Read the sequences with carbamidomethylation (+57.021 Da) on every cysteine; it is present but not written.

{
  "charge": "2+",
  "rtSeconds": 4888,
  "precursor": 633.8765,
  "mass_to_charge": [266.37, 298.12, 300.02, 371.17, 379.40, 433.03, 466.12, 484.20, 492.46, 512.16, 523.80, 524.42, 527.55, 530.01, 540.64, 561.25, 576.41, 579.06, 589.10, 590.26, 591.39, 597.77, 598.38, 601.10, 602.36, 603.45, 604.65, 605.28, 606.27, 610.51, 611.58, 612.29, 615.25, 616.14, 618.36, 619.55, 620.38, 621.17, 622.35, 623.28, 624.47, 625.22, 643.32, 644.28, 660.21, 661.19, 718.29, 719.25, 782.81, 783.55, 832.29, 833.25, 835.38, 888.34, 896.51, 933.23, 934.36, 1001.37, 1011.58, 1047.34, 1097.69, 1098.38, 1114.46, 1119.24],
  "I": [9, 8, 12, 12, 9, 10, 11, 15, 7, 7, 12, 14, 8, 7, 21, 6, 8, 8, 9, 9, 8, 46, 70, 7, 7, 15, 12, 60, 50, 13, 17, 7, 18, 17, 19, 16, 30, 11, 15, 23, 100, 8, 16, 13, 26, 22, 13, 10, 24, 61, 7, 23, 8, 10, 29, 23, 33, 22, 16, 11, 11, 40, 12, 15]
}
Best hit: APSDLYQIILK[Label:13C(6)] - firm
Formula: C53[13C]6H97N13O17
Error: +4.6 ppm
Share of listed intensity explained: 38%
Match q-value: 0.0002
Protein match: Calpain-1 catalytic subunit (Capn1, O35350)
Protein positions: 230-240
Protein's organism: Mus musculus
Precursor neutral mass: 1265.738 Da
Interpreted peaks:
y2 266.37
b4 371.17
y3 379.40
b5-H2O 466.12
b5 484.20
y4 492.46
y10²⁺ 598.38
y5-H2O 602.36
y5 620.38
prec-H2O²⁺ 624.47
y6 783.55
b8 888.34
y7 896.51
b9 1001.37
y8 1011.58
y9 1098.38
b10 1114.46

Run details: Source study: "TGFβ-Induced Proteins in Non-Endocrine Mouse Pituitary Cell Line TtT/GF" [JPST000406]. Species of origin: Mus musculus. Sample details: strain: TtT/GF; material: cultured cells; silac mix: vehicle (light) and SB431542 TGFβ receptor I inhibitor (heavy); fraction: fraction 13. The digest was prepared with trypsin. Acquisition was done on LTQ Orbitrap. Expect fragment mass errors of up to 0.5 m/z.